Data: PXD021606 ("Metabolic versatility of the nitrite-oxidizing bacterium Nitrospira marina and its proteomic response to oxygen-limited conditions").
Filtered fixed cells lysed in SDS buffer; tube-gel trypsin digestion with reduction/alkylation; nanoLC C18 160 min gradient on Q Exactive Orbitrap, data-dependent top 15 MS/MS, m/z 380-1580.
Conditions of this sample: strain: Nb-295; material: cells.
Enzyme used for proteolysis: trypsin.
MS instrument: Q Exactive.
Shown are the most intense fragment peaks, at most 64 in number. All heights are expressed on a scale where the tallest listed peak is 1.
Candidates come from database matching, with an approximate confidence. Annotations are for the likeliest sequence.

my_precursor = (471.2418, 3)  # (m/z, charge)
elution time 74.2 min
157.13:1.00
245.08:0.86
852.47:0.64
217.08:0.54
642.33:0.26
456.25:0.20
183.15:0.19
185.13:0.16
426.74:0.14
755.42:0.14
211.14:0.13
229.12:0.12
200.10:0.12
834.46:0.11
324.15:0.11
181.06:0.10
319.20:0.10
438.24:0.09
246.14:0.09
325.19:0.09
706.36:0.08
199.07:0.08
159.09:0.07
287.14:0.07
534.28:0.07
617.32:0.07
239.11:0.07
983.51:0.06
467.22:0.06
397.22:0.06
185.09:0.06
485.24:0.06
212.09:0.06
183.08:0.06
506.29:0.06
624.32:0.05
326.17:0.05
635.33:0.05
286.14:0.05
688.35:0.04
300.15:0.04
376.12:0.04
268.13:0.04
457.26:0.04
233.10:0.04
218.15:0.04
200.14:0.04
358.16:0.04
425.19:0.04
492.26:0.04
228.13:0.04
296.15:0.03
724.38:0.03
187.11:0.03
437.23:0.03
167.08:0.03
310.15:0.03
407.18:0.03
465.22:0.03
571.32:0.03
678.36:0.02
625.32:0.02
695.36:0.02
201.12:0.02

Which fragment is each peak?
a2 = 157.13 | DE internal = 245.08 | y7 = 852.47 | DE-CO internal = 217.08 | y5 = 642.33 | y4 = 456.25 | PL-CO internal = 183.15 | b2 = 185.13 | y7++ = 426.74 | y6 = 755.42 | PL internal = 211.14 | ID internal = 229.12 | y7-H2O = 834.46 | WH internal = 324.15 | y3 = 319.20 | y4-H2O = 438.24 | PLWHTA internal = 706.36 | imm(W) = 159.09 | PLWH internal = 534.28 | y8 = 983.51 | PLW internal = 397.22 | y5-H2O = 624.32 | PLWHT internal = 635.33 | b3 = 300.15 | DEM internal = 376.12 | y2 = 218.15 | y2-H2O = 200.14 | IDE internal = 358.16 | WHT internal = 425.19 | y8++ = 492.26 | WH-CO internal = 296.15 | LWH internal = 437.23 | HTA internal = 310.15 | WHT-H2O internal = 407.18 | y2-NH3 = 201.12

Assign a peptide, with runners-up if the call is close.
* AIDEMPLWHTAK | near certain, 99%

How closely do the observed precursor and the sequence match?
Error +5.0 ppm vs. calculated m/z 471.2395.

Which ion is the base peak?
That peak, m/z 157.13, is a2: the first 2 residues (AI), charge 1+, minus CO.

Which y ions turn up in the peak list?
y2, y3, y4, y5, y6, y7 and y8.